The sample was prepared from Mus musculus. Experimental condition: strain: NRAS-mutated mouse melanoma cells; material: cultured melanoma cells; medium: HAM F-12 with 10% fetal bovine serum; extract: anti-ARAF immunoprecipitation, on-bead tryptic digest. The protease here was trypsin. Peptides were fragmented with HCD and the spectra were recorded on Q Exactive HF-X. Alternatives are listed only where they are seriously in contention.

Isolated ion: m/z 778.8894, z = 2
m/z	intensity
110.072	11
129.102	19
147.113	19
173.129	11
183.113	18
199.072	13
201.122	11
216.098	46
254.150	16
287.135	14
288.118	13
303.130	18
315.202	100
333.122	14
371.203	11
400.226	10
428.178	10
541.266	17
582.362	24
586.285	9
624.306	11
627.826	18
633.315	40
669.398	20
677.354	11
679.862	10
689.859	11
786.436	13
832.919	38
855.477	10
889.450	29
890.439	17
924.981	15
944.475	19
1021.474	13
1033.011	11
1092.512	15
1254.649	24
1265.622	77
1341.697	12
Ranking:
- SQSPSTNWSPAVPAK - 0.99
Formula: C68H105N19O23
Explained intensity: 41%
Bonds covered: 7 of 14
Organism: Mus musculus
Peptide ends: one end was not made by the enzyme
Marked peaks: 147.113 y1 +K | 315.202 y3 +PA | 582.362 y6 +PAV | 669.398 y7 +S | 855.477 y8 +W | 1254.649 y12 | 627.826 y12(2+) | 1341.697 y13 +S | 216.098 b2 +SQ | 303.130 b3 +S | 129.102 y1-H2O | 201.122 y2-NH3 | 199.072 b2-NH3